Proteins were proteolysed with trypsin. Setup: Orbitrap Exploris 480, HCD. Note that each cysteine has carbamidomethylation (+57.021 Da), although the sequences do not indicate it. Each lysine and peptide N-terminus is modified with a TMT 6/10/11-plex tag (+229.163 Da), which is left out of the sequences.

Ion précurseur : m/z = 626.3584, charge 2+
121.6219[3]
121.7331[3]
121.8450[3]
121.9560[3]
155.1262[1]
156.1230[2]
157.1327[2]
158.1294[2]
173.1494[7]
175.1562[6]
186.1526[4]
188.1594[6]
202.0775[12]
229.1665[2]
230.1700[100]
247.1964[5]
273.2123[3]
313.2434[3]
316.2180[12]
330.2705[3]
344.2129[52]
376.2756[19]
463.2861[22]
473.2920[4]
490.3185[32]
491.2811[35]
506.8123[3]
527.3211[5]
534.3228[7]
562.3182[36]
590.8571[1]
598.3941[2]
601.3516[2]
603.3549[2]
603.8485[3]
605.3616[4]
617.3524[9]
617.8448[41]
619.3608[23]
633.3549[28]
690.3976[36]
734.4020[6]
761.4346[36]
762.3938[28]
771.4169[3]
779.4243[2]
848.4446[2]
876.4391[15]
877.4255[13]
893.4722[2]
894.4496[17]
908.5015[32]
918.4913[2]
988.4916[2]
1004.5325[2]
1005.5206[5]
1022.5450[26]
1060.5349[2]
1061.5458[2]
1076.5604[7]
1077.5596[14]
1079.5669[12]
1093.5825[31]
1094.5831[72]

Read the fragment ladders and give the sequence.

With m/z 626.3584 and charge 2+, the precursor has a neutral mass of 1250.702 Da.

Stepping through the y ions from the C-terminus, beginning from water plus a proton (19.018):
y1 376.2756: +357.2578 = K(+229.16)
y2 490.3185: +114.0429 = N
y3 619.3608: +129.0423 = E
y4 690.3976: +71.0368 = A
y5 761.4346: +71.0370 = A
y6 908.5015: +147.0669 = F
Mass difference, last y ion to MH+: 343.21 = N with the terminal +229.16

b series, read from the N-terminus, beginning at a proton (1.007):
b1 344.2129: +343.2056 = N with the terminal +229.16
b2 491.2811: +147.0682 = F
b3 562.3182: +71.0371 = A
b4 633.3549: +71.0367 = A
b5 762.3938: +129.0389 = E
b6 876.4391: +114.0453 = N
Subtracting water and the last b ion from MH+: 357.26 = K(+229.16)

Peptide: NFAAENK | calculated mass: 1250.702 Da.

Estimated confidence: very high, 99%
Peak annotations: 230.1700 [tag ion], 316.2180 [a1+], 344.2129 [b1+], 376.2756 [y1+], 463.2861 [a2+], 473.2920 [y2-NH3+], 490.3185 [y2+], 491.2811 [b2+], 534.3228 [a3+], 562.3182 [b3+], 601.3516 [y3-H2O+], 605.3616 [a4+], 617.3524 [parent-H2O++], 617.8448 [parent-NH3++], 619.3608 [y3+], 633.3549 [b4+], 690.3976 [y4+], 734.4020 [a5+], 761.4346 [y5+], 762.3938 [b5+], 848.4446 [a6+], 876.4391 [b6+], 908.5015 [y6+]